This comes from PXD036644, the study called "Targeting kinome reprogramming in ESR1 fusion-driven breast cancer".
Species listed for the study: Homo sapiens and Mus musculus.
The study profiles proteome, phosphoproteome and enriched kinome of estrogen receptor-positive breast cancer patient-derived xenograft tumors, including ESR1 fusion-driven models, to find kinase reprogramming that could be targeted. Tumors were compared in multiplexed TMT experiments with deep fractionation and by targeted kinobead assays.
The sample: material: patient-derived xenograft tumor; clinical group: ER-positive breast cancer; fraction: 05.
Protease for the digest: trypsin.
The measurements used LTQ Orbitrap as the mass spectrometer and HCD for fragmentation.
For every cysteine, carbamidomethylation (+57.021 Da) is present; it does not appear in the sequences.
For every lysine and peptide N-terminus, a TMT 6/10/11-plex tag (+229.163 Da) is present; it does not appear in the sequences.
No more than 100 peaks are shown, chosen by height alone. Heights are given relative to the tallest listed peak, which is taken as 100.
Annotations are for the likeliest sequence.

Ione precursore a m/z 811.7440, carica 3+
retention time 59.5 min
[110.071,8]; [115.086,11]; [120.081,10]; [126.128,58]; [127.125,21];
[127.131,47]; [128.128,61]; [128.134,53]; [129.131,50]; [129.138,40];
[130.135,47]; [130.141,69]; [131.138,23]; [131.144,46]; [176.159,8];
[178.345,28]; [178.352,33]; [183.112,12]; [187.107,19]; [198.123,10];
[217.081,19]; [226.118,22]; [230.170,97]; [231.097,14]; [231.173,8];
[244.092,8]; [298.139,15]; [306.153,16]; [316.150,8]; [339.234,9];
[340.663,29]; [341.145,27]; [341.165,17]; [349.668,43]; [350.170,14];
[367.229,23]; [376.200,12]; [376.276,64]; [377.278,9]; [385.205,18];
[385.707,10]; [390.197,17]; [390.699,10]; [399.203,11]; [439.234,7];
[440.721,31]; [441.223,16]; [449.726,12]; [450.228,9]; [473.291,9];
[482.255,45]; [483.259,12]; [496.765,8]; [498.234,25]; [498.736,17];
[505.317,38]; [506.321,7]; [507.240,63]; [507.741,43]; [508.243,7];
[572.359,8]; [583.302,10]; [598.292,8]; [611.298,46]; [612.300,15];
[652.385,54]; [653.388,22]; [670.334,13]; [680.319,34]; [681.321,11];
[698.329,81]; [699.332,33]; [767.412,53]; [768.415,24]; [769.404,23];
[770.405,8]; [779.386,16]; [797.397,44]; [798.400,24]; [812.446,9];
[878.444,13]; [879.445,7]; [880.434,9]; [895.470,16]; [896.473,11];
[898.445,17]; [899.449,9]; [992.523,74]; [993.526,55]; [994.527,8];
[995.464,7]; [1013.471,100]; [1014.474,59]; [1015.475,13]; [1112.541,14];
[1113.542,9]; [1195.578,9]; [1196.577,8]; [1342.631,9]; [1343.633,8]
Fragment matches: 110.071 immonium H, 120.081 immonium F, 126.128 reporter, 127.125 reporter, 127.131 reporter, 128.128 reporter, 128.134 reporter, 129.131 reporter, 129.138 reporter, 130.135 reporter, 130.141 reporter, 131.138 reporter, 131.144 reporter, 187.107 SV internal, 198.123 PQ-CO internal, 217.081 ES internal, 226.118 PQ internal, 230.170 tag ion, 231.097 TE internal, 231.173 tag ion iso1, 244.092 QD internal, 298.139 ESV-H2O internal, 306.153 b3++, 316.150 ESV internal, 339.234 a1, 340.663 b4-H2O++, 341.145 PQD internal, 341.165 b4-H2O++ iso1, 349.668 b4++, 350.170 b4++ iso1, 367.229 b1, 376.276 y1, 377.278 y1 iso1, 390.197 b5-H2O++, 390.699 b5-H2O++ iso1, 399.203 b5++, 439.234 y5-H2O++, 440.721 b6-H2O++, 441.223 b6-H2O++ iso1, 449.726 b6++, 450.228 b6++ iso1, 482.255 b2, 483.259 b2 iso1, 496.765 y6++, 498.234 b7-H2O++, 498.736 b7-H2O++ iso1, 505.317 y2, 506.321 y2 iso1, 507.240 b7++, 507.741 b7++ iso1, 508.243 b7++ iso2, 583.302 a3, 598.292 b9-H2O++, 611.298 b3, 612.300 b3 iso1, 652.385 y3, 653.388 y3 iso1, 670.334 a4, 680.319 b4-H2O, 681.321 b4-H2O iso1, 698.329 b4, 699.332 b4 iso1, 767.412 y4, 768.415 y4 iso1, 769.404 a5, 770.405 a5 iso1, 779.386 b5-H2O, 797.397 b5, 798.400 b5 iso1, 878.444 y5-NH3, 879.445 y5-NH3 iso1, 880.434 b6-H2O, 895.470 y5, 896.473 y5 iso1, 898.445 b6, 899.449 b6 iso1, 992.523 y6, 993.526 y6 iso1, 994.527 y6 iso2, 995.464 b7-H2O, 1013.471 b7, 1014.474 b7 iso1, 1015.475 b7 iso2, 1112.541 b8, 1113.542 b8 iso1, 1195.578 b9-H2O, 1196.577 b9-H2O iso1, 1342.631 b10, 1343.633 b10 iso1
Peptide: HDESVTDVTEVPQDFEK (99%)
Modifications: only the fixed ones
Elemental formula: C100[13C]8H167N23[15N]2O38
Calculated mass: 2432.2113 Da
Precursor error: -0.5 ppm
Matched intensity: 94%
Backbone bonds with an ion: 15 of 16
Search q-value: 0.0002
Protein match: Kinesin-like protein KIF16B (KIF16B, Q96L93)
Protein positions: 878-894
Neutral mass: 2432.210 Da
Order not fixed by the main ion series: T9-E10